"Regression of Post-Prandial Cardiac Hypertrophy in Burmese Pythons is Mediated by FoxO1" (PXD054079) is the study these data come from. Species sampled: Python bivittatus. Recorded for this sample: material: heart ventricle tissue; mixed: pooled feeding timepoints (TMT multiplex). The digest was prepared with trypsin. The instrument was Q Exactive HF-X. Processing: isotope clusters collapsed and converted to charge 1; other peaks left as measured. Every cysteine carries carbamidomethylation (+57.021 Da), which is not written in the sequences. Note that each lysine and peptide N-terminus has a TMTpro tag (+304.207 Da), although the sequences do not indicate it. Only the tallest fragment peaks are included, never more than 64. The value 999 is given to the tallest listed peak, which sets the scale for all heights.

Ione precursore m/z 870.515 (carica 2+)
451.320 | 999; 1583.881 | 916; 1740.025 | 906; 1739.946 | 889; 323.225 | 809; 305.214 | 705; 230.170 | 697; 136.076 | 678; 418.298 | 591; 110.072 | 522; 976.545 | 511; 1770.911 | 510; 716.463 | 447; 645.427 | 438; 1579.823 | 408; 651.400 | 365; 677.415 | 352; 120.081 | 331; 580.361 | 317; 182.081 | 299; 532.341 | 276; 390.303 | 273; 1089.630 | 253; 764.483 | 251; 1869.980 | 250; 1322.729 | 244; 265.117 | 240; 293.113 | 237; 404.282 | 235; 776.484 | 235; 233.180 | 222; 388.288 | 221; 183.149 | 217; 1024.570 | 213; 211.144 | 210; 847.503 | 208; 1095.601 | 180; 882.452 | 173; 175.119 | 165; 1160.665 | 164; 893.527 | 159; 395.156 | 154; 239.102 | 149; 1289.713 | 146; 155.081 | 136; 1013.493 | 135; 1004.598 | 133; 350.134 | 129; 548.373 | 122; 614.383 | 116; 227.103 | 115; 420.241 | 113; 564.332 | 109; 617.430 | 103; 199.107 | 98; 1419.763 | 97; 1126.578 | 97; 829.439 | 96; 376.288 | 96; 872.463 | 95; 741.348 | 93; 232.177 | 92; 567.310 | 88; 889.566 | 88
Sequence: INLAMEIAEK
Confidence: near certain, 99%
Formula: C65[13C]14H136N14[15N]4O22S | Calculated mass: 1739.0148 Da | Matched intensity: 41% | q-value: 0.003 | From protein: Alpha-actinin-2 (LOC103049266, A0A9F2WJN7) | Species: Python bivittatus | Precursor neutral mass: 1739.015 Da | Termini: one end was not made by the enzyme | Order taken from the database: none
Ions assigned: 305.214: intact tag, 390.303: a1, 418.298: b1, 451.320: y1, 532.341: b2, 580.361: y2, 617.430: a3, 645.427: b3, 651.400: y3, 716.463: b4, 764.483: y4, 847.503: b5, 893.527: y5, 976.545: b6, 1024.570: y6, 1089.630: b7, 1095.601: y7, 1160.665: b8, 1289.713: b9, 1322.729: y9, 1740.025: prec